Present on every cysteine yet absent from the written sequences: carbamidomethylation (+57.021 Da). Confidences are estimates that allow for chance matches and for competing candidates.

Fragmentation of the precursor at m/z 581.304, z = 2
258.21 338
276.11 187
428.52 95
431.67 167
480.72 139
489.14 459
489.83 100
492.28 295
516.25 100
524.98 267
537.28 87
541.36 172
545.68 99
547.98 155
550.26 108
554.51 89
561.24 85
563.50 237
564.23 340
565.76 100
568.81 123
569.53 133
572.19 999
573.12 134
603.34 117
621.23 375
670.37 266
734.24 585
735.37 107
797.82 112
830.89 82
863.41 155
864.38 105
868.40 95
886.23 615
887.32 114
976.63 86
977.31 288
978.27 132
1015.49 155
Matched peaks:
* 276.11 = y2 +EK
* 492.28 = y4 +SE
* 621.23 = y5 +E
* 734.24 = y6 +L
* 431.67 = y7^2 +K
* 977.31 = y8 +D
* 489.14 = y8^2
* 524.98 = y9^2 +A
* 541.36 = b5
* 670.37 = b6 +E
* 886.23 = b8 +SE
* 1015.49 = b9 +E
* 868.40 = b8-H2O
* 572.19 = parent-H2O^2
* 735.37 = y6 isotope
* 887.32 = b8 isotope
* 978.27 = y8 isotope
Best hit: LADKLESEEK (0.99)
Modifications: none | Theoretical neutral mass: 1160.5925 Da | Matched intensity: 63% | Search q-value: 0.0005 | Precursor neutral mass: 1160.593 Da | Order taken from the database: S7-E8

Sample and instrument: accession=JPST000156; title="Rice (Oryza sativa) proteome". The sample comes from Oryza sativa. Sample conditions: material: undifferentiated cultured cells; extract: tryptic digest; fraction: SCX fraction 2. Proteins were proteolysed with trypsin. These spectra were measured on LTQ Orbitrap. The fragment scans are low resolution (about ±0.5 m/z).